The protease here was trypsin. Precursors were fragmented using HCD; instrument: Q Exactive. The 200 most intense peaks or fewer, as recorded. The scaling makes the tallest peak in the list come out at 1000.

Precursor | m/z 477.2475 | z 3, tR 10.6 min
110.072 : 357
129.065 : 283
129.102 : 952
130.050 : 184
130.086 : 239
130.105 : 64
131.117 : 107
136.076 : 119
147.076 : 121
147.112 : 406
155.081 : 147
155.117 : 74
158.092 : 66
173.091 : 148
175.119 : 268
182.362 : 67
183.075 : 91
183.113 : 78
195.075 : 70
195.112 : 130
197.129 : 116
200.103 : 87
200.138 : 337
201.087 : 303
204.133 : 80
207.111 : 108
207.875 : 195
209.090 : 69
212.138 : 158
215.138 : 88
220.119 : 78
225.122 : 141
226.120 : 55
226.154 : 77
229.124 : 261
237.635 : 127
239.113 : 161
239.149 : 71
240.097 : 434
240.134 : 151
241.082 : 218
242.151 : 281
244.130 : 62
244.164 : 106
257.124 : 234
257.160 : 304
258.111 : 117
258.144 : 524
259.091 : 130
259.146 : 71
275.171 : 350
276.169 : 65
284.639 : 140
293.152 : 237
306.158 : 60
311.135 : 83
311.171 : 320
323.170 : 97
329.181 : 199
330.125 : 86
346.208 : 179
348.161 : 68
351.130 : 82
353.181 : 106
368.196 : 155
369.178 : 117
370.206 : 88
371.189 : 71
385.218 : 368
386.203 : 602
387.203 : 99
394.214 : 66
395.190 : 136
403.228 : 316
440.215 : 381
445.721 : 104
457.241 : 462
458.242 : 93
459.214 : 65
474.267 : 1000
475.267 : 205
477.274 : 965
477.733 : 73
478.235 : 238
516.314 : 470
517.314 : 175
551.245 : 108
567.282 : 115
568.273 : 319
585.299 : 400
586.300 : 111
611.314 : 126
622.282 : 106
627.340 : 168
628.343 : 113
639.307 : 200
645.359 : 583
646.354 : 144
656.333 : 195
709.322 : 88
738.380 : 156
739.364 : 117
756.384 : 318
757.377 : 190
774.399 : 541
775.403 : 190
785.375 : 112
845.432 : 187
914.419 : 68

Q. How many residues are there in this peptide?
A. 12 residues in total.

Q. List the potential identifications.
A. KAEQQAEELQQK, probability 99%

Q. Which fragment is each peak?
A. 147.112 = y1, 275.171 = y2, 403.228 = y3, 516.314 = y4, 645.359 = y5, 774.399 = y6, 845.432 = y7, 200.138 = b2, 329.181 = b3, 457.241 = b4, 229.124 = b4++, 585.299 = b5, 293.152 = b5++, 656.333 = b6, 785.375 = b7, 914.419 = b8, 129.102 = y1-H2O, 130.086 = y1-NH3, 257.160 = y2-H2O, 258.144 = y2-NH3, 385.218 = y3-H2O, 386.203 = y3-NH3, 627.340 = y5-H2O, 756.384 = y6-H2O, 757.377 = y6-NH3, 183.113 = b2-NH3, 311.171 = b3-H2O, 440.215 = b4-NH3, 220.119 = b4-H2O++, 567.282 = b5-H2O, 568.273 = b5-NH3, 284.639 = b5-NH3++, 639.307 = b6-NH3, 628.343 = a6, 173.091 = int AE-CO, 183.075 = int AE-H2O, 200.103 = int QA, 201.087 = int AE, 241.082 = int EE-H2O, 242.151 = int LQ, 257.124 = int QQ, 259.091 = int EE, 353.181 = int ELQ-H2O, 370.206 = int LQQ, 371.189 = int ELQ, 130.105 = y1-H2O isotope, 259.146 = y2-NH3 isotope, 387.203 = y3-NH3 isotope, 458.242 = b4 isotope, 517.314 = y4 isotope, 586.300 = b5 isotope, 775.403 = y6 isotope

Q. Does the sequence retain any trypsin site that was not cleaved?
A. 1 in total, after K1.

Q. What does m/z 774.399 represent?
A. m/z 774.399, ion y6, the last 6 residues (EELQQK), charge 1+.

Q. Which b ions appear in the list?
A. b2, b3, b4, b5, b6, b7 and b8.

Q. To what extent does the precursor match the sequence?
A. Calculated m/z: 477.2476; error: -0.1 ppm.